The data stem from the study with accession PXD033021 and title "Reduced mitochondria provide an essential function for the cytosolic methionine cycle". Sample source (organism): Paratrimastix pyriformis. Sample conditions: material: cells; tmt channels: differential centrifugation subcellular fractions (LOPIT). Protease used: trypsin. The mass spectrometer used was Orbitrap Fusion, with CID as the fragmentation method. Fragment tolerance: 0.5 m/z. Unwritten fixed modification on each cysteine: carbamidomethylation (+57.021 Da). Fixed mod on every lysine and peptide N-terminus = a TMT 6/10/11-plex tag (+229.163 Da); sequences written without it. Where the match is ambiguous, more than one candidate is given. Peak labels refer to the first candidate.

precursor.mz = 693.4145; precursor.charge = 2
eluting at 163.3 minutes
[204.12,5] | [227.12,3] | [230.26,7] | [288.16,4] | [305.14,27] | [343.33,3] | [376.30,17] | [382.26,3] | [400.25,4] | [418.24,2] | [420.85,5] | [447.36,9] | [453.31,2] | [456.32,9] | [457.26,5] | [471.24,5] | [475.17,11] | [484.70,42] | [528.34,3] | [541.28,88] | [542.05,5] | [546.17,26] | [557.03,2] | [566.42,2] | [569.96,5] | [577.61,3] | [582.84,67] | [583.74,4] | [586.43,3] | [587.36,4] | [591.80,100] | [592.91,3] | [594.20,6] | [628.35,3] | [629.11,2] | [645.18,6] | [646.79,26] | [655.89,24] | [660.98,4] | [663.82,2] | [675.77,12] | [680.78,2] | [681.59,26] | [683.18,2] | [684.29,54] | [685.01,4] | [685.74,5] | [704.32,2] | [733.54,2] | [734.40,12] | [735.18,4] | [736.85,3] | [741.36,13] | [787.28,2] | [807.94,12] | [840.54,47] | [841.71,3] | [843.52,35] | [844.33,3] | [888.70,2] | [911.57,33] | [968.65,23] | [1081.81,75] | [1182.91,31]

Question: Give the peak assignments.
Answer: 204.12 y2, 288.16 y3-NH3, 305.14 y3, 382.26 b2-H2O, 418.24 y4, 475.17 y5, 528.34 y6-H2O, 546.17 y6, 684.29 precursor-H2O²⁺, 741.36 b5, 840.54 b6, 841.71 b6 iso1, 911.57 b7, 968.65 b8, 1081.81 b9, 1182.91 b10

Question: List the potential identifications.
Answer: VALDIVAGLTQG
Confidence in the match: 99%

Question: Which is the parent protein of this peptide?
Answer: NAD(P) transhydrogenase, mitochondrial (PAPYR_8461, B0F474), residues 489 to 500.

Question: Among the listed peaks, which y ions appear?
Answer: y2, y3, y4, y5 and y6.

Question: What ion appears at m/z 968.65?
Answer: m/z 968.65 is identified as b8, representing the first 8 residues (VALDIVAG), charge 1+.